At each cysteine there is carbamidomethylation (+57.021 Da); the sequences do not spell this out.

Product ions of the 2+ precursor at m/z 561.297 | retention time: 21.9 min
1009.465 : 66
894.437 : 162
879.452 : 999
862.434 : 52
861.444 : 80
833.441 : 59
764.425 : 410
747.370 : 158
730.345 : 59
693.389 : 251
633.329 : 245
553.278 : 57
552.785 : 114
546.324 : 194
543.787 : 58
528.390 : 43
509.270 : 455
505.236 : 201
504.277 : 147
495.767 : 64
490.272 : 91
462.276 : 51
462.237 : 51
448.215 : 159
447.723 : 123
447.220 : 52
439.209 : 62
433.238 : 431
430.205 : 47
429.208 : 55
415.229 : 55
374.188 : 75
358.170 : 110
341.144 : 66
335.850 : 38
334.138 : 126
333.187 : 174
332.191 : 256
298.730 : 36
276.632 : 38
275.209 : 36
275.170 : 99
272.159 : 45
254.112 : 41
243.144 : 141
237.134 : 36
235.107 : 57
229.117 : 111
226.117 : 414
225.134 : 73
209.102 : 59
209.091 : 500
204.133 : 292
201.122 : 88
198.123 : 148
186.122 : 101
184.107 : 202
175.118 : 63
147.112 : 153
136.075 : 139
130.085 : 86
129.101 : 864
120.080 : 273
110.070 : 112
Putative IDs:
1. NKN[Deamidated]AFITGAGK [99%]
Mods: deamidation on N3; Calculated monoisotopic mass: 1120.5877 Da; Share of listed intensity explained: 59%; Backbone bonds with an ion: 10 of 10; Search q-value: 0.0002; Source protein: Short-chain dehydrogenase/reductase SDR (Fjoh_5037, A5F9T3); Position in protein: 6-16; Taxon: Flavobacterium johnsoniae
Peak labels:
1009.465 : 66 ?
894.437 : 162 ?
879.452 : 999 y9
862.434 : 52 y9-NH3
861.444 : 80 y9-H2O
833.441 : 59 ?
764.425 : 410 y8
747.370 : 158 ?
730.345 : 59 ?
693.389 : 251 y7
633.329 : 245 ?
553.278 : 57 ?
552.785 : 114 prec-NH3++
546.324 : 194 y6
543.787 : 58 ?
528.390 : 43 ?
509.270 : 455 ?
505.236 : 201 ?
504.277 : 147 y10++
495.767 : 64 y10-NH3++
490.272 : 91 ?
462.276 : 51 ?
462.237 : 51 ?
448.215 : 159 ?
447.723 : 123 ?
447.220 : 52 internal N[Deamidated]AFI
439.209 : 62 ?
433.238 : 431 y5
430.205 : 47 ?
429.208 : 55 b4
415.229 : 55 y5-H2O
374.188 : 75 ?
358.170 : 110 b3
341.144 : 66 b3-NH3
335.850 : 38 ?
334.138 : 126 internal N[Deamidated]AF
333.187 : 174 ?
332.191 : 256 y4
298.730 : 36 ?
276.632 : 38 ?
275.209 : 36 ?
275.170 : 99 y3
272.159 : 45 internal ITG
254.112 : 41 ?
243.144 : 141 b2
237.134 : 36 ?
235.107 : 57 ?
229.117 : 111 ?
226.117 : 414 b2-NH3
225.134 : 73 b2-H2O
209.102 : 59 ?
209.091 : 500 ?
204.133 : 292 y2
201.122 : 88 ?
198.123 : 148 ?
186.122 : 101 y2-H2O
184.107 : 202 ?
175.118 : 63 ?
147.112 : 153 y1
136.075 : 139 ?
130.085 : 86 y1-NH3
129.101 : 864 y1-H2O
120.080 : 273 imm(F)
110.070 : 112 ?

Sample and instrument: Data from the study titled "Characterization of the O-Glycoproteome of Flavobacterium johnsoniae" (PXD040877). Sample organism: Flavobacterium johnsoniae UW101. Recorded for this sample: strain: UW101; material: soluble fraction; extract: SDS-PAGE gel bands, trypsin digest. The proteins underwent trypsin digestion. Instrument of acquisition: Orbitrap Fusion Lumos.